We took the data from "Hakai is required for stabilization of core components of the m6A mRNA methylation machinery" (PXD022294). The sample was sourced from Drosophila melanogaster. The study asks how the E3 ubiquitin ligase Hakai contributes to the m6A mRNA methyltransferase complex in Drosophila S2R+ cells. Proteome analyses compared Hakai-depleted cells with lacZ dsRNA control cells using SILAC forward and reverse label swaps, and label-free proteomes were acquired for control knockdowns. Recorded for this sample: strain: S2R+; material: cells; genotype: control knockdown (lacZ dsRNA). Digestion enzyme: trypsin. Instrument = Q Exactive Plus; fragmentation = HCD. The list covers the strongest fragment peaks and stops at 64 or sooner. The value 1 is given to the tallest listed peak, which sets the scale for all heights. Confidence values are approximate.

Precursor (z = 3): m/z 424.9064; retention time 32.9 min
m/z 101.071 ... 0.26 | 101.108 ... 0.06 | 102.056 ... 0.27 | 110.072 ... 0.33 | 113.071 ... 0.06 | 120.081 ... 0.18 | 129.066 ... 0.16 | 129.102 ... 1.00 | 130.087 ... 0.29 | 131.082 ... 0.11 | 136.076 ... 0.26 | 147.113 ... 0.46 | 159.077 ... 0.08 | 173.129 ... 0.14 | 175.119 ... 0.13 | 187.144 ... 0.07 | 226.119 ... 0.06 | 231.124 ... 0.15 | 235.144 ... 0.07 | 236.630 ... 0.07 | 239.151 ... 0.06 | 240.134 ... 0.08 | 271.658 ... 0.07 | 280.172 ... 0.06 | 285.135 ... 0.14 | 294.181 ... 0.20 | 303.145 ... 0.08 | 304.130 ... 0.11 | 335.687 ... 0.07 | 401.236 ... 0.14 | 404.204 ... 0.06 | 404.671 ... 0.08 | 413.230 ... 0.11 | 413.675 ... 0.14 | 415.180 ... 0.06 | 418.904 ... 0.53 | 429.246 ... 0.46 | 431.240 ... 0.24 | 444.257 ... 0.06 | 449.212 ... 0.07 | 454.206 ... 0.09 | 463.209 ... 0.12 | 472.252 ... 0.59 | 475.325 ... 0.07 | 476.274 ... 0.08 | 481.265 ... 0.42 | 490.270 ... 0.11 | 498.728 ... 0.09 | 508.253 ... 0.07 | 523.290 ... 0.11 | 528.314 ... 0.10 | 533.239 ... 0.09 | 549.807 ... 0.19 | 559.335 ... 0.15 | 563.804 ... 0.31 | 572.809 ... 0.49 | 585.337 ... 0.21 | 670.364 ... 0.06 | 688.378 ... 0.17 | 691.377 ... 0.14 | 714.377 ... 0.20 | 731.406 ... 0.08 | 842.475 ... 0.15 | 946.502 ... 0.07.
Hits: {"VRSEIEKHFK": "almost certain"}
Mods: none
Precursor mass error: -1.0 ppm
Explained intensity: 60%
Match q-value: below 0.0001
Source protein: Protein clueless (clu, A1ZAB5)
Taxon: Drosophila melanogaster
Observed mass: 1271.697 Da
Order not shown by the fragments: V1-E4
Peak annotations: Imm-K 101.108, Imm-E 102.056, Imm-H 110.072, b2-NH3²⁺ 120.081, y1-H2O 129.102, y1-NH3 130.087, y1 147.113, b4²⁺ 236.630, b2-NH3 239.151, y4-NH3²⁺ 271.658, y4²⁺ 280.172, int. HF 285.135, y2 294.181, y5-H2O²⁺ 335.687, y6²⁺ 401.236, b7-NH3²⁺ 413.230, p-H2O³⁺ 418.904, y3 431.240, a4 444.257, b4 472.252, b8-H2O²⁺ 481.265, b8²⁺ 490.270, y4 559.335, b9²⁺ 563.804, b5 585.337, y5-H2O 670.364, y5 688.378, b6 714.377, b7 842.475